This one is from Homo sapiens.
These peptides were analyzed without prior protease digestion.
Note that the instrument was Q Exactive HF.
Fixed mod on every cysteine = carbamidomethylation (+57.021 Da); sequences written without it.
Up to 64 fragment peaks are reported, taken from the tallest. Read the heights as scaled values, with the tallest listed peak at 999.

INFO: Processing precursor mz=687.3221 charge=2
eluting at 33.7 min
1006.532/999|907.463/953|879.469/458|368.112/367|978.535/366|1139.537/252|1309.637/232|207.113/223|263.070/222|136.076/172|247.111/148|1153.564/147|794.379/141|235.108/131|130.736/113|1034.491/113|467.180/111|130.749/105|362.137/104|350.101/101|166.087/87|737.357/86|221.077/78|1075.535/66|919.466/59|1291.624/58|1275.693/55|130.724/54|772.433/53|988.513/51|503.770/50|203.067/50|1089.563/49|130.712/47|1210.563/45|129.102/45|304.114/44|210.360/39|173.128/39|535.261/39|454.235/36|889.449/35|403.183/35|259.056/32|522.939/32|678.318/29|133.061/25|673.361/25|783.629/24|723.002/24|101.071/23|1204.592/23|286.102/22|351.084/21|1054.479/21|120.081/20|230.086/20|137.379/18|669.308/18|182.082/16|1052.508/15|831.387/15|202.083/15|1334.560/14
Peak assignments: 221.077 (y2 +DS), 368.112 (y3 +M(ox)), 467.180 (y4 +V), 1052.508 (y10), 1139.537 (y11 +S), 1210.563 (y12 +A), 235.108 (b2 +YA), 535.261 (b5 +SGR), 737.357 (b7 +TT), 794.379 (b8 +G), 907.463 (b9 +I), 454.235 (b9 2+), 1006.532 (b10 +V), 503.770 (b10 2+), 1153.564 (b11 +M(ox)), 203.067 (y2-H2O), 304.114 (y3-CH4SO), 350.101 (y3-H2O), 403.183 (y4-CH4SO), 1034.491 (y10-H2O), 1075.535 (y11-CH4SO), 889.449 (b9-H2O), 988.513 (b10-H2O), 1089.563 (b11-CH4SO), 1204.592 (b12-CH4SO), 207.113 (a2), 879.469 (a9), 978.535 (a10), 678.318 (p-H2O 2+), 247.111 (int. VM(ox)), 263.070 (int. M(ox)D), 362.137 (int. VM(ox)D), 136.076 (imm(Y))
Interpretation: YASGRTTGIVM(ox)DS, high, 99%
Mods: oxidation on M11 | Molecular formula: C56H92N16O22S | Theoretical neutral mass: 1372.6293 Da | Error: +0.3 ppm | Cleavages seen: 9 of 12 | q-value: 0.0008 | Neutral mass: 1372.630 Da | Stretches of unproven order: G4-R5, D12-S13